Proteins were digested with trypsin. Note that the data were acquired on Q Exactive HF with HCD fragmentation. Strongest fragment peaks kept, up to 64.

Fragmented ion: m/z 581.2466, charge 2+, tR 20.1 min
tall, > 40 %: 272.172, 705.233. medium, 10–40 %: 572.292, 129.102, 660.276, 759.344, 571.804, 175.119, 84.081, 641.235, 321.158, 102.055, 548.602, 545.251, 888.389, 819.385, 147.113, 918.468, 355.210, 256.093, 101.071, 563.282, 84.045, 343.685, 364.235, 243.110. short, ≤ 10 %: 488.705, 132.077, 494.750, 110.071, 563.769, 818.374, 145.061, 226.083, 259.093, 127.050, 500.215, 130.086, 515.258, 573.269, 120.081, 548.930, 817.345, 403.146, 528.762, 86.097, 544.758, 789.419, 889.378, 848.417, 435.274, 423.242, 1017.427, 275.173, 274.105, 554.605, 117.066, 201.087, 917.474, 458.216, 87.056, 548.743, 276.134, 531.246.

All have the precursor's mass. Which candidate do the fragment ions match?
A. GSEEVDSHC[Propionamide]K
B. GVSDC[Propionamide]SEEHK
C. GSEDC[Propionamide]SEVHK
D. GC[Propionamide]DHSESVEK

Chosen: A (GSEEVDSHC[Propionamide]K).

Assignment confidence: 0.90
Labelled peaks: [(147.113, "y1+"), (321.158, "y2+"), (458.216, "y3+"), (545.251, "y4+"), (660.276, "y5+"), (759.344, "y6+"), (888.389, "y7+"), (1017.427, "y8+"), (145.061, "b2+"), (274.105, "b3+"), (403.146, "b4+"), (129.102, "y1-H2O+"), (130.086, "y1-NH3+"), (500.215, "y8-H2O++"), (127.050, "b2-H2O+"), (256.093, "b3-H2O+"), (117.066, "a2+"), (84.045, "E-H2O immonium"), (84.081, "K-NH3 immonium"), (102.055, "E immonium"), (110.071, "H immonium")]